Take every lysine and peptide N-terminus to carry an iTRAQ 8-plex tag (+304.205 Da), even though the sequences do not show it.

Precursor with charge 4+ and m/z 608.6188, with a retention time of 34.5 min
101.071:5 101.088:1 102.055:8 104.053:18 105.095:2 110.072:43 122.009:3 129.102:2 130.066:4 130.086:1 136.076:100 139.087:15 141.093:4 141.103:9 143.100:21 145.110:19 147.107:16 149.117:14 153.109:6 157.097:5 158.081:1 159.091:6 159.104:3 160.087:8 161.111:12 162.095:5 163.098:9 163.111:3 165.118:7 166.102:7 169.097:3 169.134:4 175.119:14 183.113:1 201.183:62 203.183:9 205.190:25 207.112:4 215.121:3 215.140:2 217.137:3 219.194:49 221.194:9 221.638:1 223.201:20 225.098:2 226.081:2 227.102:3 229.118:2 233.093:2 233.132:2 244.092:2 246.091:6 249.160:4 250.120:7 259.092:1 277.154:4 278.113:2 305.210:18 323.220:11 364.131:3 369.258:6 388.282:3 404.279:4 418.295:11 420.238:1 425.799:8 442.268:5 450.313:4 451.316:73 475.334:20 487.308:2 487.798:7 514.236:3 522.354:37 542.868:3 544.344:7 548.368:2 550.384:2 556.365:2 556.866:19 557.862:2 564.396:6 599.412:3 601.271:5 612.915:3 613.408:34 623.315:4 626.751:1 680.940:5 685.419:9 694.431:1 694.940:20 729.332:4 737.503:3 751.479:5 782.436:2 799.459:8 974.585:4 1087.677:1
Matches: {"KLVYLYLMNYAK": "99%"}
Modified residues: only the fixed ones
Molecular formula: C95[13C]21H187N24[15N]3O26S
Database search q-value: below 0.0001
Neutral mass: 2430.446 Da
Order not fixed by the main ion series: none
Assigned peaks: [(136.076, "Imm-Y"), (451.316, "y1"), (522.354, "y2"), (613.408, "b5++"), (694.940, "b6++"), (475.334, "b3++"), (556.866, "b4++"), (305.210, "intact tag"), (104.053, "Imm-M"), (685.419, "y3"), (425.799, "b2++"), (799.459, "y4"), (369.258, "b1++"), (751.479, "b7++"), (737.503, "b1"), (782.436, "y4-NH3")]

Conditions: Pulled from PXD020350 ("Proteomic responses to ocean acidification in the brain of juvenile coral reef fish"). Sample source (organism): Acanthochromis polyacanthus. Experimental condition: material: whole brain; time: juvenile, 5 weeks old; extract: protein, tryptic peptides, SCX fractionated; mixed channels: control and elevated CO2 (short-term, long-term, inter-generational) for sensitive and tolerant parental phenotypes. The digesting enzyme was trypsin. The data come from Q Exactive HF.